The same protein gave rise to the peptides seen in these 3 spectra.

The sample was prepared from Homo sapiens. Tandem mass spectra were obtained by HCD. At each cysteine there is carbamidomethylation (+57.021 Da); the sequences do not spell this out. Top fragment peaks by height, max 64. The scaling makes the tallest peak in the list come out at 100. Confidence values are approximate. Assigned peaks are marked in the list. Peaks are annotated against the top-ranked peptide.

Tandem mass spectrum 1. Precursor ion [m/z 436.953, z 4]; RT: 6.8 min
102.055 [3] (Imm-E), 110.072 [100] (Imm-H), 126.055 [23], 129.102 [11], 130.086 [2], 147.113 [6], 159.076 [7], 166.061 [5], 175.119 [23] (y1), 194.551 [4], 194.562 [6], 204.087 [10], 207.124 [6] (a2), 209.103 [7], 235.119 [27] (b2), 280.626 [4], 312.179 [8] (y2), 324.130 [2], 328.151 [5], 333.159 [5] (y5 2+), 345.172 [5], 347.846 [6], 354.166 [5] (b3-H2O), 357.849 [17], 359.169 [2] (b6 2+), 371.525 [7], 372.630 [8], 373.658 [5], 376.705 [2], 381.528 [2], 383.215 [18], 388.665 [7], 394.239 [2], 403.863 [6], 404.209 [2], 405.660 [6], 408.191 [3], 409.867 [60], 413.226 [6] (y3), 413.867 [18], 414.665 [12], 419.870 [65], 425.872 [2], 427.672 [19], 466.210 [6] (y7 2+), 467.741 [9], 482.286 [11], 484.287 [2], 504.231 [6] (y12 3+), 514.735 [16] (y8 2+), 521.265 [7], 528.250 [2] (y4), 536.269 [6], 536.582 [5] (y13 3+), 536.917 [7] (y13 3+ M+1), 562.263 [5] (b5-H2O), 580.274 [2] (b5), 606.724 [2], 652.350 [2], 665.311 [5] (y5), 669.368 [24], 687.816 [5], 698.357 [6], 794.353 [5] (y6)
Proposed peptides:
1. HPHAHHPHEHDTHR (99%)

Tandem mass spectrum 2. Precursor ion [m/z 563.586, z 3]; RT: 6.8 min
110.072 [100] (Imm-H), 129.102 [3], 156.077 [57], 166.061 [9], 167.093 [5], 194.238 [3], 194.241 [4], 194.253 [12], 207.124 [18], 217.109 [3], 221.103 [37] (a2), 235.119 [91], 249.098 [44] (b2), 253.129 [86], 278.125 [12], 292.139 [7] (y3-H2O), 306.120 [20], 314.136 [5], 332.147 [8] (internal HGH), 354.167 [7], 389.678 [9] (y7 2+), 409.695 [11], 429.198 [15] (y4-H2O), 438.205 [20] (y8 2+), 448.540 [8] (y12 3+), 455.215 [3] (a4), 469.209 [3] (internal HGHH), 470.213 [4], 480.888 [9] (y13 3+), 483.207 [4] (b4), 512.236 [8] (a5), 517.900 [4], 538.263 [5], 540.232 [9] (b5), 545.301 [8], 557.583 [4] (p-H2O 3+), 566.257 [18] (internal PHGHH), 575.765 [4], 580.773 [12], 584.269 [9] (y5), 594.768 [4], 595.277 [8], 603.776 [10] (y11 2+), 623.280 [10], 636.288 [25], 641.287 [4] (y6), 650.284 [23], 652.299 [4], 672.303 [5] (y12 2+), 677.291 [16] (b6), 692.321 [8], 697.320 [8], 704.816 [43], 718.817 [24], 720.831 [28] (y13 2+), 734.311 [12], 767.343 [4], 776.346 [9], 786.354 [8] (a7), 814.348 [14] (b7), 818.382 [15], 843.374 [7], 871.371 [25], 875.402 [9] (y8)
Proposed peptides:
1. [-17.0265]-QHPHGHHPHGHHPHG (99%)

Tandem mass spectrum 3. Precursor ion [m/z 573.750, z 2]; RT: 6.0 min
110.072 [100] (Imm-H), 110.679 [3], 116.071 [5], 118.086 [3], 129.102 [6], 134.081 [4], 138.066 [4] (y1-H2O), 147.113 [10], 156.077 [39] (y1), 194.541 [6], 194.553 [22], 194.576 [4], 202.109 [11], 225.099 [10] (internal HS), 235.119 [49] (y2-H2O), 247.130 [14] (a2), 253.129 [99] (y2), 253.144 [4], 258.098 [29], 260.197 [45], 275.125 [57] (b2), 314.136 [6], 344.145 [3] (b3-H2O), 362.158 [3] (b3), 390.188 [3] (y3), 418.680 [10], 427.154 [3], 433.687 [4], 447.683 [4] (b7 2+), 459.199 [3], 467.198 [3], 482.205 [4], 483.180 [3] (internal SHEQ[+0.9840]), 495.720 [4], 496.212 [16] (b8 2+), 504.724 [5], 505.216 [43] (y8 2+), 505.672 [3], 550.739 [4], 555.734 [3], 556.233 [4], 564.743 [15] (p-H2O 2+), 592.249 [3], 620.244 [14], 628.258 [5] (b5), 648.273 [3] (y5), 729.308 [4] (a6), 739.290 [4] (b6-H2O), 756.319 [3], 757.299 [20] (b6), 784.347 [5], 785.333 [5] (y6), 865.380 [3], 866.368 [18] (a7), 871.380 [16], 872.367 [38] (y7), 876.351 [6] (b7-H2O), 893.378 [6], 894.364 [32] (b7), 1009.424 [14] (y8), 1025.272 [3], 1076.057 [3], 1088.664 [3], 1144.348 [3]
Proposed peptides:
1. HHSHEQ[+0.9840]HPH (90%)

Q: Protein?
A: Histidine-rich glycoprotein (HRG, P04196).

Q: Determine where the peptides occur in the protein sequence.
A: HHSHEQHPH (354-362), HPHAHHPHEHDTHR (365-378), QHPHGHHPHGHHPHG (379-393).

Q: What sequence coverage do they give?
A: Together they cover 38 out of 525 residues (7%).